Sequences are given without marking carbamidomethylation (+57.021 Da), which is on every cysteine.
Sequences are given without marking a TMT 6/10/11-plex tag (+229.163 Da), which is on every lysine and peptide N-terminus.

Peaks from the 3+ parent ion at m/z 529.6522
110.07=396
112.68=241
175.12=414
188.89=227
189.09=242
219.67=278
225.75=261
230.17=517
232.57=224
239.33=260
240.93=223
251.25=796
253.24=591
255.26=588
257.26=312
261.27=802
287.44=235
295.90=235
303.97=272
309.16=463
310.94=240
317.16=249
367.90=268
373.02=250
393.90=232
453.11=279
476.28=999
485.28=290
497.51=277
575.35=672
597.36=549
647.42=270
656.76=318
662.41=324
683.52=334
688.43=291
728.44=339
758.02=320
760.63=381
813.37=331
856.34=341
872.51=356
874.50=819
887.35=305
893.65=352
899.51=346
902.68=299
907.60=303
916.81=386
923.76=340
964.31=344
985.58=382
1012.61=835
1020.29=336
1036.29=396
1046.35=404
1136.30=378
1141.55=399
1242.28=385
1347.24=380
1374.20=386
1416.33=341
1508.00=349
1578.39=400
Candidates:
- RDIVGELVTSLR	90%
Elemental formula: C66[13C]4H124N19[15N]O21 | Error: -0.4 ppm | Matched intensity: 22% | Cleavages seen: 5 of 11 | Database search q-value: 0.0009 | Species: Mytilus galloprovincialis | Precursor neutral mass: 1585.935 Da | Order not fixed by the main ion series: R1-V4, G5-E6, T9-L11
Fragment annotation:
175.12	y_1
476.28	y_4
575.35	y_5
688.43	y_6
874.50	y_8
899.51	b_6
1012.61	b_7
597.36	b_3-NH3
230.17	tag ion

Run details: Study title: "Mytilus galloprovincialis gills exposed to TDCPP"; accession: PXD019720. The sample under study is from Mytilus galloprovincialis. Recorded for this sample: run type: fraction series; material: gills; mixed conditions: control, solvent control (acetone) and TDCPP 10 µg/L at 7 and 28 days; extract: high pH reversed-phase peptide fraction; fraction: fraction 6. Proteolytic enzyme: trypsin. The spectra were recorded on LTQ Orbitrap Elite.